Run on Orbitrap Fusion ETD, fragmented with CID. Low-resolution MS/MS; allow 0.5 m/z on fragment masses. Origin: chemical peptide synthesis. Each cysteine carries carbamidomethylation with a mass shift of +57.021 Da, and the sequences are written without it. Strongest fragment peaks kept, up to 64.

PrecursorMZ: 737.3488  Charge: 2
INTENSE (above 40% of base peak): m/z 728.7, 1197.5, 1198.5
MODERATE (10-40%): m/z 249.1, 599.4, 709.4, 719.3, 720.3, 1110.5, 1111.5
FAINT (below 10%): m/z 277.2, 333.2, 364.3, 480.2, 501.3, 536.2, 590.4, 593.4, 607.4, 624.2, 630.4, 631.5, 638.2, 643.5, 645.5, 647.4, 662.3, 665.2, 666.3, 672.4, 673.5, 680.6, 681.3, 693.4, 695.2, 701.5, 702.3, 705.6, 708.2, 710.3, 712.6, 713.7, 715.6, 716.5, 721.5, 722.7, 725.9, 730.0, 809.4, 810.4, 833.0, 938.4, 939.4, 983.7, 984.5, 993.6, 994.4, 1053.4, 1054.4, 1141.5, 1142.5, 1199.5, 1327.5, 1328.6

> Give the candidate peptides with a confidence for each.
{"LYSGDETDLFWK": 0.99}

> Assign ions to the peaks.
249.1  a2
277.2  b2
333.2  y2
364.3  b3
480.2  y3
536.2  b5
593.4  y4
599.4  y10(2+)
665.2  b6
680.6  y11(2+)
708.2  y5
728.7  precursor-H2O(2+)
809.4  y6
810.4  y6 13C
938.4  y7
939.4  y7 13C
994.4  b9
1053.4  y8
1110.5  y9
1111.5  y9 13C
1141.5  b10
1142.5  b10 13C
1197.5  y10
1198.5  y10 13C
1327.5  b11
1328.6  b11 13C

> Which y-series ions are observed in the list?
y2, y3, y4, y5, y6, y7, y8, y9, y10 and y11.

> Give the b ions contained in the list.
b2, b3, b5, b6, b9, b10 and b11.

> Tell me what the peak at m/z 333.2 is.
The ion at m/z 333.2 is y2, corresponding to the last 2 residues (WK), charge 1+.